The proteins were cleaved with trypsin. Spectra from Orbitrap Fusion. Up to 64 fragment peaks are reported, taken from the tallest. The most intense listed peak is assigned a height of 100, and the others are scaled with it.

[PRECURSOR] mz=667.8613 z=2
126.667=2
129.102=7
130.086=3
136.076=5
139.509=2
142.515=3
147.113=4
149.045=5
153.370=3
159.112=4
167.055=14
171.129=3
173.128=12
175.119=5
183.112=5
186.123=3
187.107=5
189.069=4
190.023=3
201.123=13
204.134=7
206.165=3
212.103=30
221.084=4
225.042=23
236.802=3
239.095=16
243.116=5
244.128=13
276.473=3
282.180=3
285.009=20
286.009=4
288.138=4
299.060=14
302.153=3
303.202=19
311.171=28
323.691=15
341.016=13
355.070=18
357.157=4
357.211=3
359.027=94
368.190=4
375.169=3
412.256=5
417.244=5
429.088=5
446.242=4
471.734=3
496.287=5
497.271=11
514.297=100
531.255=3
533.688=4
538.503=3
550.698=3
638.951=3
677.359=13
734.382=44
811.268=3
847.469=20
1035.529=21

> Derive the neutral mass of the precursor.
The neutral mass is 1333.708 Da, from (m/z − 1.00728) × 2.

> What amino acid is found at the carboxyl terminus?
K = lysine.

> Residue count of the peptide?
The peptide is 13 residues long.

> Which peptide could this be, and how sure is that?
LSVGMIGYPNVGK
How sure: firm

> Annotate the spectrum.
y1-H2O at 129.102, y1-NH3 at 130.086, Imm-Y at 136.076, y1 at 147.113, a2 at 173.128, b2-H2O at 183.112, y2-H2O at 186.123, y2-NH3 at 187.107, internal GM at 189.069, b2 at 201.123, y2 at 204.134, internal PN at 212.103, internal SVG at 244.128, b3-H2O at 282.180, internal VGM at 288.138, internal GMI at 302.153, y3 at 303.202, internal PNV at 311.171, b4 at 357.211, internal PNVG at 368.190, internal YPN at 375.169, y4 at 417.244, y5-NH3 at 497.271, y5 at 514.297, y6 at 677.359, y7 at 734.382, y8 at 847.469, y10 at 1035.529

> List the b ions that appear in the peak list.
b2 and b4.

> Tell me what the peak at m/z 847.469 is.
m/z: 847.469 | Ion: y8 | Description: the last 8 residues (IGYPNVGK), charge 1+

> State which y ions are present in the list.
y1, y2, y3, y4, y5, y6, y7, y8 and y10.